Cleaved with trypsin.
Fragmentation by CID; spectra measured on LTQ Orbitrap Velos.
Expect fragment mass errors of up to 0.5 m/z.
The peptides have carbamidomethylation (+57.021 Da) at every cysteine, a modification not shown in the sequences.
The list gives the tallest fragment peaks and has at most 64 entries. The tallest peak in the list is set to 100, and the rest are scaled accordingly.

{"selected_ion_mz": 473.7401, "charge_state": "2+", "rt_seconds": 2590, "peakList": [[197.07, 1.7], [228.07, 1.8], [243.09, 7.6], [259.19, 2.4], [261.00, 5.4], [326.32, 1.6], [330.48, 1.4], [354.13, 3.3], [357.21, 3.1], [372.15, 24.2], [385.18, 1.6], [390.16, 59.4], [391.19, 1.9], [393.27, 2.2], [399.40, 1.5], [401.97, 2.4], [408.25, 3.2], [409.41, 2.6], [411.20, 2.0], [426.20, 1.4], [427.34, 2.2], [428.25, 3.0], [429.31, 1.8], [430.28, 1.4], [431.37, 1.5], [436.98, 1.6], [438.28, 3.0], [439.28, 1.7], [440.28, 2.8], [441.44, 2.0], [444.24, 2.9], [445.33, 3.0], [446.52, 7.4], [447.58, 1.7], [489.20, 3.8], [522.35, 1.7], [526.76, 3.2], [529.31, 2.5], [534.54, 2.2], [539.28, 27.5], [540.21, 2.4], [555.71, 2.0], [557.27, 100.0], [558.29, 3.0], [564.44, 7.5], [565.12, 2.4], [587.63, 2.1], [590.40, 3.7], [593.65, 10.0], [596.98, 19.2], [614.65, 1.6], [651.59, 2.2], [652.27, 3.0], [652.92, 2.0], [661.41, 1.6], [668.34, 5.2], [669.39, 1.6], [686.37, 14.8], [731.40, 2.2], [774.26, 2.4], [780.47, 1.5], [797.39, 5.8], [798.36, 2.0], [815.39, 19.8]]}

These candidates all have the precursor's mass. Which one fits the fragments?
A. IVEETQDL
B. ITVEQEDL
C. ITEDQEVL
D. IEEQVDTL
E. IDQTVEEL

Option: E; peptide: IDQTVEEL. Matches among the b and y ions: 1 for A, 1 for B, 2 for C, 4 for D and 8 for E.

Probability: 0.99
Fragment ions: 243.09 y2-H2O; 357.21 b3; 372.15 y3-H2O; 390.16 y3; 391.19 y3 M+1; 440.28 b4-H2O; 489.20 y4; 529.31 a5; 539.28 b5-H2O; 557.27 b5; 558.29 b5 M+1; 590.40 y5; 668.34 b6-H2O; 686.37 b6; 797.39 b7-H2O; 815.39 b7